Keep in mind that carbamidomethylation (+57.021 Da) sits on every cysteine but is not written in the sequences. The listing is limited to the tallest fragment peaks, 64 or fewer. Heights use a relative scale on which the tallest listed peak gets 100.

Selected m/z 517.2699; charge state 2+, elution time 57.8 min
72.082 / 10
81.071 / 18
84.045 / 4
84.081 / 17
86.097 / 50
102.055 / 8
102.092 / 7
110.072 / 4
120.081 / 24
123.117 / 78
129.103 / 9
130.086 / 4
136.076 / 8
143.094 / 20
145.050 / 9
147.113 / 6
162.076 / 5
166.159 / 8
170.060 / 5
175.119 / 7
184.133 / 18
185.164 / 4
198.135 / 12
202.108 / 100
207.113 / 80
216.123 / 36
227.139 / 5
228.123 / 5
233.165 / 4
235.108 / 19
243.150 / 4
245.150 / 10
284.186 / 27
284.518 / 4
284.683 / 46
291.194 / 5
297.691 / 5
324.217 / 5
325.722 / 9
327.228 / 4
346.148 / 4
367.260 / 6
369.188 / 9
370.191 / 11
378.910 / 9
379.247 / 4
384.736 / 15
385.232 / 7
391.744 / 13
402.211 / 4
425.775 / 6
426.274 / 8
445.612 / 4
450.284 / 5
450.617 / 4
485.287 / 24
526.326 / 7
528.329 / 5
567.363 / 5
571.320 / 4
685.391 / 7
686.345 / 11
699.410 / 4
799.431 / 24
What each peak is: [(571.320, "y5+"), (686.345, "y6+ +D"), (799.431, "y7+ +L"), (235.108, "b2+ +SF"), (207.113, "a2+"), (369.188, "internal DRP"), (84.045, "Imm-E-H2O"), (86.097, "Imm-L/I"), (102.055, "Imm-E"), (120.081, "Imm-F")]
Top hit: SFLDRPELG 0.90
Chemical formula: C46H72N12O15 | Theoretical neutral mass: 1032.5240 Da | Mass error: +1.2 ppm | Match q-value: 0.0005 | Organism: Ectocarpus siliculosus | Order taken from the database: S1-F2, R5-G9

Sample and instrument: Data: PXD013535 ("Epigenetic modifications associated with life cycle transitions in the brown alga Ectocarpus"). The sample was sourced from Ectocarpus siliculosus. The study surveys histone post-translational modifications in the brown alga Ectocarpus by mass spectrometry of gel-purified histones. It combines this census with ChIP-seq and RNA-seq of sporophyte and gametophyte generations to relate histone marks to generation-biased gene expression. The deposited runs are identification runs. Sample details: strain: Ec32; material: histones from isolated nuclei; extract: acid-extracted histones, SDS-PAGE gel band, protease digest. The sample was digested using trypsin. Spectra from Q Exactive HF-X, fragmentation method HCD.